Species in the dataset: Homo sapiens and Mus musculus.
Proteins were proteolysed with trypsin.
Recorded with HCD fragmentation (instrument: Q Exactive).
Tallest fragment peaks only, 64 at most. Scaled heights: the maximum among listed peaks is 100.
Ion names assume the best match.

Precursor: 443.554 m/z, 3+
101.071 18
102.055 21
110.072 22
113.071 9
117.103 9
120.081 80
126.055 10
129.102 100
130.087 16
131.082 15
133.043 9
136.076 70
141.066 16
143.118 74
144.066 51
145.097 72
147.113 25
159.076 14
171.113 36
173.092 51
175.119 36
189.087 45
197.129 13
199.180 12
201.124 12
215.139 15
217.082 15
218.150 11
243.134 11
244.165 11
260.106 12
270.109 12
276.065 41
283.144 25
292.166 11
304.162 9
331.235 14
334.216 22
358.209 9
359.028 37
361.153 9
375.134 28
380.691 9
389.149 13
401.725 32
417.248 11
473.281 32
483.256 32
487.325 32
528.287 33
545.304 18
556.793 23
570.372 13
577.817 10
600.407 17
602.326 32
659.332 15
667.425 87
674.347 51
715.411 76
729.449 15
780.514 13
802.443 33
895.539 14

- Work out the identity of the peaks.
  175.119 y1 +R | 304.162 y2 +E | 417.248 y3 +L | 545.304 y4 +Q | 674.347 y5 +E | 802.443 y6 +K | 401.725 y6++ | 483.256 y7++ +Y | 556.793 y8++ +F | 217.082 b2 +DT | 189.087 a2 | 101.071 Q immonium | 102.055 E immonium | 120.081 F immonium | 136.076 Y immonium

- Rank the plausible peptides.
  DTFYKEQLER (confidence 99%)
Apparently also in the isolation window: TAVC(cam)DIPPRGLK (3+, m/z 442.91): 147.113 y1 | 173.092 b2 | 570.372 y5 | 667.425 y6 | 780.514 y7 | 895.539 y8